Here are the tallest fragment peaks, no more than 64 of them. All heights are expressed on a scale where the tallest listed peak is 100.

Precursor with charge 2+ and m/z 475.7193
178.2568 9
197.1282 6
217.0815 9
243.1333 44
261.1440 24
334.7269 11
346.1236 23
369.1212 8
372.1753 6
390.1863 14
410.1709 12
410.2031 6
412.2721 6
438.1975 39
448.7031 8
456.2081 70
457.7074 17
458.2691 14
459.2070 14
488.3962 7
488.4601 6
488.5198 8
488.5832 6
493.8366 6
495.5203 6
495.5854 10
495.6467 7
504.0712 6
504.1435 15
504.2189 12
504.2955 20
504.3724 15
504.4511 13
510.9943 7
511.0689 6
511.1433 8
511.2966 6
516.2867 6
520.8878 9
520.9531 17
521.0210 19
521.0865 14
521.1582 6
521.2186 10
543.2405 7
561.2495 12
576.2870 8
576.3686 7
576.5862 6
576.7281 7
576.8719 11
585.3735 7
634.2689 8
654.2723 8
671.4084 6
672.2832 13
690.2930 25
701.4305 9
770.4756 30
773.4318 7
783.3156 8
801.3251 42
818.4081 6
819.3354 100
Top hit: EASSVSEEL
Certainty: 0.90
Alternatives: ESSLSGEEL 0.10
Different peptides fit this precursor.
PTMs: none
Calculated mass: 949.4240 Da
Mass error: +0.0 ppm
Intensity explained: 45%
Bonds covered: 4 of 8
Order not fixed by the main ion series: E1-S4, V5-S6
Peak annotations under the best match:
ion	m/z
SE internal	217.0815
y2-H2O+	243.1333
y2+	261.1440
SEE internal	346.1236
y3-H2O+	372.1753
y3+	390.1863
b5-H2O+	456.2081
y4-H2O+	459.2070
b6-H2O+	543.2405
b6+	561.2495
y5+	576.2870
b7-H2O+	672.2832
b7+	690.2930
b8-H2O+	801.3251
b8+	819.3354

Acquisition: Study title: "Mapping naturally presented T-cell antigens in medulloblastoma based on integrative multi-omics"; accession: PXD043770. Organism(s): Homo sapiens. Recorded for this sample: material: brain tumor tissue; clinical group: medulloblastoma; extract: HLA class I immunoprecipitation (W6/32). A protease was not used on the sample before the peptides were measured. The measurements used Orbitrap Fusion Lumos as the mass spectrometer and CID for fragmentation.